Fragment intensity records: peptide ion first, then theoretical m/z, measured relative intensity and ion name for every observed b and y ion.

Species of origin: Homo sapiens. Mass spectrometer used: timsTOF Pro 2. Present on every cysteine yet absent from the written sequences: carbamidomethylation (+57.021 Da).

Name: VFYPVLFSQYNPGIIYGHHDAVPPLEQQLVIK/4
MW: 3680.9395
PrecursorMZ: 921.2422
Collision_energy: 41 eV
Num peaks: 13
359.265 899 y3
534.327 931 y9++
582.853 999 y10++
606.329 699 b5
728.466 531 y6
857.509 363 y7
1029.062 605 y18++
1081.572 379 b9
1114.115 620 y20++
1162.642 484 y21++
1164.699 720 y10
1219.663 463 y22++
1586.890 221 y14

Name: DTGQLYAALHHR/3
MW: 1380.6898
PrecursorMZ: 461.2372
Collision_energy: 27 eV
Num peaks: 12
312.178 286 y2
352.701 291 y6++
434.233 792 y7++
449.237 241 y3
490.775 276 y8++
554.804 326 y9++
562.321 300 y4
583.315 326 y10++
633.358 442 y5
704.395 999 y6
867.458 503 y7
980.542 291 y8

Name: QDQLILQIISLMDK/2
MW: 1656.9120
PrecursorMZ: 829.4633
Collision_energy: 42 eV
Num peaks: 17
372.151 518 b3
393.180 459 y3
485.235 727 b4
506.264 397 y4
593.296 999 y5
598.320 406 b5
706.380 450 y6
711.404 254 b6
819.464 379 y7
839.462 330 b7
947.523 357 y8
952.546 415 b8
1060.607 500 y9
1065.630 219 b9
1173.691 500 y10
1286.775 192 y11
1414.834 152 y12

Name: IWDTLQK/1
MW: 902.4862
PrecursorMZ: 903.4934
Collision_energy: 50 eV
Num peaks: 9
300.171 457 b2
388.255 536 y3
415.198 728 b3
489.303 481 y4
516.245 421 b4
604.330 999 y5
629.329 548 b5
757.388 806 b6
790.409 319 y6

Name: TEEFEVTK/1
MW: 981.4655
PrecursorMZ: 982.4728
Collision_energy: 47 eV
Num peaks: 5
623.340 999 y5
636.251 717 b5
735.320 709 b6
752.383 956 y6
836.367 529 b7

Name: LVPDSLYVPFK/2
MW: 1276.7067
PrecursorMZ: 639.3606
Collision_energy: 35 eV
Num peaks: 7
391.234 999 y3
490.302 132 y4
653.366 470 y5
766.450 787 y6
853.482 423 y7
968.509 642 y8
1065.562 271 y9